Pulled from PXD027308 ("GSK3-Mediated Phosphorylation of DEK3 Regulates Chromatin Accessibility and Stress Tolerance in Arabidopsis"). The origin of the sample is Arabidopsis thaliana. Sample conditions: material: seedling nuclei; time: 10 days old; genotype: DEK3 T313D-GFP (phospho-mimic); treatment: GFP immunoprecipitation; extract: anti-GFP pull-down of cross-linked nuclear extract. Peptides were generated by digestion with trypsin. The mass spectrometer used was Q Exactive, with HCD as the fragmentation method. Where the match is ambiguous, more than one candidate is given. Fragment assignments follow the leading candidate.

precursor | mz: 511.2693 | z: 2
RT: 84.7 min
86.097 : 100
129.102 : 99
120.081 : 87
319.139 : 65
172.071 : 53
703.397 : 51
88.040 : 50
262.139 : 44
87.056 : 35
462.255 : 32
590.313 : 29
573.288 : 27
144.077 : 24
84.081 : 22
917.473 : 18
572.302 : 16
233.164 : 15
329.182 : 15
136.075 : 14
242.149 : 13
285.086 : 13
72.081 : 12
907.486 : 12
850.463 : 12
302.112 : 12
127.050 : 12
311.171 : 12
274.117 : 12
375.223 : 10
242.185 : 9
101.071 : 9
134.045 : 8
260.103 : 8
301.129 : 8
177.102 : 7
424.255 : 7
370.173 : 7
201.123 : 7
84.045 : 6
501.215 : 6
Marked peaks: 134.045 y1; 262.139 y2; 375.223 y3; 462.255 y4; 590.313 y5; 703.397 y6; 850.463 y7; 907.486 y8; 172.071 b2; 319.139 b3; 572.302 y5-H2O; 573.288 y5-NH3; 301.129 b3-H2O; 302.112 b3-NH3; 87.056 a1; 144.077 a2; 201.123 int SL; 242.149 int IQ; 242.185 int LK; 311.171 int IQS-H2O; 329.182 int IQS; 84.045 imm. Q-NH3; 84.081 imm. K-NH3; 86.097 imm. L/I; 88.040 imm. D; 101.071 imm. Q; 120.081 imm. F
Ranked matches: {"NGFIQSLKD": 0.99}
Modifications: none
Monoisotopic mass: 1020.5240 Da
Error: +0.0 ppm
Matched intensity: 77%
Cleavages seen: 8 of 8
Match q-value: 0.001
Taxon: Staphylococcus aureus
Specificity: one end was not made by the enzyme